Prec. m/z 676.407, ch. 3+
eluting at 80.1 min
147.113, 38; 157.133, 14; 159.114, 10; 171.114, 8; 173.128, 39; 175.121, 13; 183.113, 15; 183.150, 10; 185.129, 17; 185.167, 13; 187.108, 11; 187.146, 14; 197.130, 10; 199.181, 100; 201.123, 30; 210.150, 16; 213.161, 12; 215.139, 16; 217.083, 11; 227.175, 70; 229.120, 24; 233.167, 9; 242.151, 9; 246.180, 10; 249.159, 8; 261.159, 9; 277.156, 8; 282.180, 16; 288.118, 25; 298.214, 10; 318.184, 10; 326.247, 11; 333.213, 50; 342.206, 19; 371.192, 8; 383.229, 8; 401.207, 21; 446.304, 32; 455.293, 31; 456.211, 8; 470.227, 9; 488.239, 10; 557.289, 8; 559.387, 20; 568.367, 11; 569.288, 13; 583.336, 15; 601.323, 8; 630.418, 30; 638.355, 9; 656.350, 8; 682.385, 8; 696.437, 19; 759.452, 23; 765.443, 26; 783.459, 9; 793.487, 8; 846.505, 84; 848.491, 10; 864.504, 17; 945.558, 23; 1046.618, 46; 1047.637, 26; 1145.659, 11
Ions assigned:
147.113: y1
246.180: y2
333.213: y3
446.304: y4
559.387: y5
630.418: y6
759.452: y7
846.505: y8
945.558: y9
1046.618: y10
1145.659: y11
227.175: b2
326.247: b3
455.293: b4
568.367: b5
696.437: b7
783.459: b8
215.139: y4-17^2+
765.443: b8-18
864.504: b9-18
199.181: a2
157.133: int AI-28
159.114: int SV-28
171.114: int LG
173.128: int VT-28
183.113: int VT-18
185.129: int AI
185.167: int IV-28
187.108: int SV
201.123: int VT
213.161: int IV
217.083: int SE
229.120: int VE
242.151: int LGA
288.118: int SEA
298.214: int AII
371.192: int ELGA
Peptide candidates: {"IIVELGASVVTVSEAIISVK": "99%"}
Formula: C92H163N21O29; Backbone bonds with an ion: 17 of 19

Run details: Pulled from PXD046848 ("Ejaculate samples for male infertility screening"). The sample was obtained from Homo sapiens. Experimental condition: material: spermatozoa; clinical group: healthy normozoospermic fertile. Proteins were digested with trypsin. The data come from Q Exactive HF.